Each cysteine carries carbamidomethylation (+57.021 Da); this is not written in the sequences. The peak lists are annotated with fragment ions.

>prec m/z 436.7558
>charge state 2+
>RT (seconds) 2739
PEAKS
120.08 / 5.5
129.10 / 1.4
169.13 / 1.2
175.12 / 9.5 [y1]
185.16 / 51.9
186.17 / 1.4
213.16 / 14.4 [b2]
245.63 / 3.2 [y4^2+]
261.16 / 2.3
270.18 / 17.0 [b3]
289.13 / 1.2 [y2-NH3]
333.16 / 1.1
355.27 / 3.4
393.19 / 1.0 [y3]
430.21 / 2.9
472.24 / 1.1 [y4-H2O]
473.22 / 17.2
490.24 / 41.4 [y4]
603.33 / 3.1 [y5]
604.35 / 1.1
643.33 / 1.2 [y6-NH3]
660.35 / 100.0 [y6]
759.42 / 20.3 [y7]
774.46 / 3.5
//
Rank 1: IVGLPSMR (99%)
Modifications: none
Chemical formula: C38H69N11O10S
Calculated mass: 871.4950 Da
Share of listed intensity explained: 70%
Backbone bonds with an ion: 6 of 7
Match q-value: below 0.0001
Taxon: Brucella abortus
Order taken from the database: S6-M7

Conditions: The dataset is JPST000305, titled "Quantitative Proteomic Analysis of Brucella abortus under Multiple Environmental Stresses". Organism(s): Brucella abortus. Brucella abortus was exposed for 3 h to seven single stresses (serum, nutrient starvation, acid/heat/salt/osmotic, peroxide/nitric oxide, oxygen deficiency, iron limitation, polymyxin B) and a combined multi-stress, then compared with a control grown in tryptic soy broth. Label-free proteomics quantified the proteome changes, with two biological and two technical replicates per condition. The sample: strain: 104-M; material: cells. Cleaved with trypsin. Instrument for these spectra: Q Exactive.